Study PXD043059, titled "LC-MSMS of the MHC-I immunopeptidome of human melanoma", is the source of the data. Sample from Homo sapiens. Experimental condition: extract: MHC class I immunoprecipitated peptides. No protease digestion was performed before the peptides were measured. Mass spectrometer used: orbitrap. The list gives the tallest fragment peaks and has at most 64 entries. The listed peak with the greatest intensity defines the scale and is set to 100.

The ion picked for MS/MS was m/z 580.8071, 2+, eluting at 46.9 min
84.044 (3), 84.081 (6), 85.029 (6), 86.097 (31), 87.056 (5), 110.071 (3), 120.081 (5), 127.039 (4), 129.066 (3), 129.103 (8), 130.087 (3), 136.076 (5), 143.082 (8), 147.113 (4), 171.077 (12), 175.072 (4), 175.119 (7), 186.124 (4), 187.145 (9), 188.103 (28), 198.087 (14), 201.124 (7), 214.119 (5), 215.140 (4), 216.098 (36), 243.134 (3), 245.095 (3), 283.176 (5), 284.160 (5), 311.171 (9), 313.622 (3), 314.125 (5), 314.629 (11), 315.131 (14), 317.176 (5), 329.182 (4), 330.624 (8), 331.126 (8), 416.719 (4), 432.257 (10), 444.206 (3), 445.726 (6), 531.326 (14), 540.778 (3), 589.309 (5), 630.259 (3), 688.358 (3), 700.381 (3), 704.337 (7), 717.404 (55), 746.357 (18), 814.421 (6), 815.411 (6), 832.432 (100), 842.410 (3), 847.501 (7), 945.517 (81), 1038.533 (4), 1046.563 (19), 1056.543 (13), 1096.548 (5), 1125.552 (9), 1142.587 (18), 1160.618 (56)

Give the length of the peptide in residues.
Its length is 9 residues.

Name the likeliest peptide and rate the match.
1) NTIDWVREK	0.99

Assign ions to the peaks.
[(147.11, "y1"), (432.26, "y3"), (531.33, "y4"), (717.40, "y5"), (832.43, "y6"), (416.72, "y6 2+"), (945.52, "y7"), (1046.56, "y8"), (216.10, "b2"), (329.18, "b3"), (444.21, "b4"), (129.10, "y1-H2O"), (130.09, "y1-NH3"), (700.38, "y5-NH3"), (814.42, "y6-H2O"), (815.41, "y6-NH3"), (198.09, "b2-H2O"), (311.17, "b3-H2O"), (87.06, "a1"), (188.10, "a2"), (187.15, "int TI-CO"), (215.14, "int TI"), (84.04, "imm(E-H2O)"), (84.08, "imm(K-NH3)"), (86.10, "imm(L/I)")]

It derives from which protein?
H(+)/Cl(-) exchange transporter 5 (CLCN5, P51795), residues 88 to 96.

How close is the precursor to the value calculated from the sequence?
The m/z calculates to 580.8066, so the error is +0.9 ppm.

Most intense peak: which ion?
m/z 832.432 = y6; the last 6 residues (DWVREK), charge 1+.

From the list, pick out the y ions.
y1, y3, y4, y5, y6, y7 and y8.